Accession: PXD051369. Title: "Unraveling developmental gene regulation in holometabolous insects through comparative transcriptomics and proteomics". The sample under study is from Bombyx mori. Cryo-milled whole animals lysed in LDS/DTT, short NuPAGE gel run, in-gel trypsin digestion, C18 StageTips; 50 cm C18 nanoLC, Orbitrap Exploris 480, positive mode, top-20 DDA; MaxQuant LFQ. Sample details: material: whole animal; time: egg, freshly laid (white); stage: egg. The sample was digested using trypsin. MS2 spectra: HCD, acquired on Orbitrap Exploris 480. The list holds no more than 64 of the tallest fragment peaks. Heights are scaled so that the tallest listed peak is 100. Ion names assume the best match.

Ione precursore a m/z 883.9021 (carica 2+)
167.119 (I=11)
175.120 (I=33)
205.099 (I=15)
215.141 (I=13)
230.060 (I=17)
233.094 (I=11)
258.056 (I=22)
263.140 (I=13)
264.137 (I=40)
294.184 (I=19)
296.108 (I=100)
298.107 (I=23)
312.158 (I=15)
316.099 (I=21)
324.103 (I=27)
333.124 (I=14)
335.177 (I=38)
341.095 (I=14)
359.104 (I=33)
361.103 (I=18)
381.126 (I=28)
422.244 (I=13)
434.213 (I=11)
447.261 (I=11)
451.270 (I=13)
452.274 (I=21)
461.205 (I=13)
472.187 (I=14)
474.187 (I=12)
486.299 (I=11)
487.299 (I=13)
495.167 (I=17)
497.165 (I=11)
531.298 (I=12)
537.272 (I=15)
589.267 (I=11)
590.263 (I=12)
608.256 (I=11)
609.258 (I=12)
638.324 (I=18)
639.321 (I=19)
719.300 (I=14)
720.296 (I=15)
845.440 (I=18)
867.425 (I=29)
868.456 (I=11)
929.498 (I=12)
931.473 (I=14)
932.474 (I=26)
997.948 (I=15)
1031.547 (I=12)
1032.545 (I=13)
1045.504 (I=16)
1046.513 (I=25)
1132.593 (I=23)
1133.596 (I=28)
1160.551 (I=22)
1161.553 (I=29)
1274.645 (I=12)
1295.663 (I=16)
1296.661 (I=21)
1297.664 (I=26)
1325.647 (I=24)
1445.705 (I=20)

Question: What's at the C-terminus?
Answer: That is lysine (K).

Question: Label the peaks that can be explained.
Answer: y2+ = 294.184; y3+ = 422.244; y4+ = 537.272; y5+ = 638.324; y8+ = 1045.504; b2+ = 324.103; b3+ = 381.126; b4+ = 495.167; b5+ = 608.256; a2+ = 296.108; internal PFTD = 461.205; internal PFTDQ = 589.267

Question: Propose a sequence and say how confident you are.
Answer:
  C[+57.0215]YGNINYPFTDQFK, very strong